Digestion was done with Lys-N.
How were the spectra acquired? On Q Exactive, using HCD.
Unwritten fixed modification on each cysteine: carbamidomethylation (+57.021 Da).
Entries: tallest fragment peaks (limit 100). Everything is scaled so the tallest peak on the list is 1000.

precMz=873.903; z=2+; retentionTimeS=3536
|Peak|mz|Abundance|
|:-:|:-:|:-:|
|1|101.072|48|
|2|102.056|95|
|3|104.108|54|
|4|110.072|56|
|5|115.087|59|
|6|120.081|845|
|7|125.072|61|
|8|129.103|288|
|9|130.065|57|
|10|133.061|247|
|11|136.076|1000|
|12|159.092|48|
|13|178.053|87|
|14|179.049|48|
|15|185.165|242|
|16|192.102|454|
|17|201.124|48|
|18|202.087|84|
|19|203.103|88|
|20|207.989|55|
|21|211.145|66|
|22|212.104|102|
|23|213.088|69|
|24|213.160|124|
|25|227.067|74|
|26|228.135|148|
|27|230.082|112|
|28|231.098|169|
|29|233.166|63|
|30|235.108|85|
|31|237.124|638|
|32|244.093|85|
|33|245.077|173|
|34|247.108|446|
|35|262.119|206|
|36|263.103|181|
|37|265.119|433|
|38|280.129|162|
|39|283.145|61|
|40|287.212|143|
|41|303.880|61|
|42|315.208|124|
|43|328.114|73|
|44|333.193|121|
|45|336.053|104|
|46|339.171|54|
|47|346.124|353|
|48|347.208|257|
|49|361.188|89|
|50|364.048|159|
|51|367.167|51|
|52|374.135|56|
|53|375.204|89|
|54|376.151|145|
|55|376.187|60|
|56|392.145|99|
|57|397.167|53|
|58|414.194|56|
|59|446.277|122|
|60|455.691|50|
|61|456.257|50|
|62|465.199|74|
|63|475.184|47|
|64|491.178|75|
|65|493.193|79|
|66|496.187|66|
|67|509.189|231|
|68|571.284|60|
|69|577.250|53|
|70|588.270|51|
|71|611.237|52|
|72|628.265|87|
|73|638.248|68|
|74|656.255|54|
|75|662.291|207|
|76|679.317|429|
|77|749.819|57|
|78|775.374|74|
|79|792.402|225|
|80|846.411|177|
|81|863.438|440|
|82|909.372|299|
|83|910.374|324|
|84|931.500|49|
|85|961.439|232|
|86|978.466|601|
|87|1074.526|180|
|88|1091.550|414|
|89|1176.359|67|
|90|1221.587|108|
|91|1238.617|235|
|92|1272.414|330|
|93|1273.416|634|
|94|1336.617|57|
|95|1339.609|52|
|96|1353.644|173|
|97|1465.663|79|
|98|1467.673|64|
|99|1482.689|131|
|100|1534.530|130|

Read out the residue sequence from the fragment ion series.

Given a precursor m/z of 873.903 and a charge of 2+, the neutral mass equals 1745.791 Da.

y series | from C-terminus | start H2O + H+ (19.018):
y1 133.061: +114.043 = N
y2 280.129: +147.068 = F
y(n) 679.317: +399.188 = a gap, left open
y(n) 792.402: +113.085 = L/I
y(n) 863.438: +71.036 = A
y(n) 978.466: +115.028 = D
y(n) 1091.550: +113.084 = L/I
y(n) 1238.617: +147.067 = F
y(n) 1353.644: +115.027 = D
y(n) 1482.689: +129.045 = E
From the final y ion to the full peptide (MH+): 264.11 = a gap that may be T + Y (this step gives no order)

The b series goes from the N-terminus, and its starting value is a proton (1.007):
b2 265.119: +264.112 = a gap that may be T + Y (this step gives no order)
b4 509.189: +244.070 = a gap that may be D + E, or M(+15.99) + P (this step gives no order)
b5 656.255: +147.066 = F
b(n) 1339.609: +683.354 = a gap, left open
b(n) 1467.673: +128.064 = Q
Last b ion to whole peptide (MH+, less water): 261.12 = a gap that may be F + N (this step gives no order)

Joining the ladders at b 1339.609 and y 679.317: 271.12 = a gap that may be D + R (this step gives no order)

Result: (264.112 Da)EDFLDAL(271.12 Da)QFN, incomplete where a mass is shown. Any L could be I.

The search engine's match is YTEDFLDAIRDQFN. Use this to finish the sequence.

- YT: calculated 264.111, observed 264.112
- RD: calculated 271.128, observed 271.12
Peptide mass: 1745.790 Da (calculated).

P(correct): 0.99
Assignments: 133.061 -> y1 | 280.129 -> y2 | 679.317 -> y5 | 792.402 -> y6 | 863.438 -> y7 | 978.466 -> y8 | 1091.550 -> y9 | 1238.617 -> y10 | 1353.644 -> y11 | 1482.689 -> y12 | 265.119 -> b2 | 509.189 -> b4 | 656.255 -> b5 | 1339.609 -> b11 | 1467.673 -> b12 | 262.119 -> y2-H2O | 263.103 -> y2-NH3 | 662.291 -> y5-NH3 | 775.374 -> y6-NH3 | 846.411 -> y7-NH3 | 961.439 -> y8-NH3 | 1074.526 -> y9-NH3 | 1221.587 -> y10-NH3 | 1336.617 -> y11-NH3 | 1465.663 -> y12-NH3 | 247.108 -> b2-H2O | 376.151 -> b3-H2O | 491.178 -> b4-H2O | 638.248 -> b5-H2O | 237.124 -> a2 | 628.265 -> a5 | 203.103 -> int. TE-CO | 213.088 -> int. TE-H2O | 227.067 -> int. ED-H2O | 231.098 -> int. TE | 244.093 -> int. DQ | 245.077 -> int. ED | 328.114 -> int. TED-H2O | 346.124 -> int. TED | 374.135 -> int. EDF-H2O | 376.187 -> int. DFL | 392.145 -> int. EDF | 456.257 -> int. DAIR | 493.193 -> int. TEDF | 101.072 -> imm(Q) | 102.056 -> imm(E) | 120.081 -> imm(F) | 136.076 -> imm(Y)